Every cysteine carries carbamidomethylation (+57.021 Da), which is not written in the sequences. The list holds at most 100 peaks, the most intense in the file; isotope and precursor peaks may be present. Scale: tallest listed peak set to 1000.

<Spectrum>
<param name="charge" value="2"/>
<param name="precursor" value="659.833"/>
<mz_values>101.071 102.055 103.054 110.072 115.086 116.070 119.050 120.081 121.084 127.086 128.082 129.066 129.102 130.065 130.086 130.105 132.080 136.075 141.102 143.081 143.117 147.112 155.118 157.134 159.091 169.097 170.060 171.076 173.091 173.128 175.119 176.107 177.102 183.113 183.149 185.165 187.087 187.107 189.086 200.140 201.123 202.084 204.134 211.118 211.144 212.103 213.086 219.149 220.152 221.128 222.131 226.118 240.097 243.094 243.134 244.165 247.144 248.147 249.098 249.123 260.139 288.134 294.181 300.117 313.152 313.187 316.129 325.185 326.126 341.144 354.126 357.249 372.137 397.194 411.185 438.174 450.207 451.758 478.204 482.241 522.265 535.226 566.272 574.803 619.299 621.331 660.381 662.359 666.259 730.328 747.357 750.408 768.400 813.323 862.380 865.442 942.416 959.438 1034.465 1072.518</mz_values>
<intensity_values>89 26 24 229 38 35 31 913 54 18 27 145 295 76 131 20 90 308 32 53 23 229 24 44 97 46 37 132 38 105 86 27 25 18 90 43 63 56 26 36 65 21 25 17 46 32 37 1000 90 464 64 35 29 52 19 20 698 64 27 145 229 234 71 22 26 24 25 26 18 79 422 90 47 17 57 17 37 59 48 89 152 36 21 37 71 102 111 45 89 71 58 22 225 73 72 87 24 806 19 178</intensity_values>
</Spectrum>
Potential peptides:
1) FVLPDQHGMFK: 99%
Modified residues: none
Monoisotopic mass: 1317.6540 Da
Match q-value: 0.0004
Protein: Dolichyl-diphosphooligosaccharide--protein glycosyltransferase subunit WBP1 (DASC09_039510, A0AAV5QPI6)
Residues: 405-415
Precursor neutral mass: 1317.651 Da
Residues the ladder does not order: F1-V2, G8-M9
Explained peaks: 101.071 (immonium Q), 110.072 (immonium H), 120.081 (immonium F), 121.084 (immonium F iso1), 129.102 (y1-H2O), 130.086 (y1-NH3), 130.105 (y1-H2O iso1), 147.112 (y1), 183.149 (internal LP-CO), 211.144 (internal LP), 213.086 (internal PD), 219.149 (a2), 220.152 (a2 iso1), 247.144 (b2), 248.147 (b2 iso1), 294.181 (y2), 326.126 (internal HGM), 341.144 (internal PDQ), 438.174 (internal DQHG), 478.204 (internal PDQH), 482.241 (y4), 535.226 (internal PDQHG), 619.299 (y5), 730.328 (y6-NH3), 747.357 (y6), 862.380 (y7), 942.416 (y8-NH3), 959.438 (y8), 1072.518 (y9)

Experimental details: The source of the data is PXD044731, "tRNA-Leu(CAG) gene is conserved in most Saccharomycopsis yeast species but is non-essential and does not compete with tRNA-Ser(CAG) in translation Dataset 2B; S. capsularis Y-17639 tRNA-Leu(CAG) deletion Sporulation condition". Origin (species): Saccharomycopsis capsularis. Conditions of this sample: strain: NRRL Y-17639; genotype: tRNA-Leu(CAG) deletion; material: cells; treatment: sporulation condition; medium: YM agar; time: 24 days at 25 °C. Proteins were proteolysed with trypsin. Instrument: Q Exactive. The peak lists were processed by MaxQuant, which moves fragments of known charge to their 1+ m/z.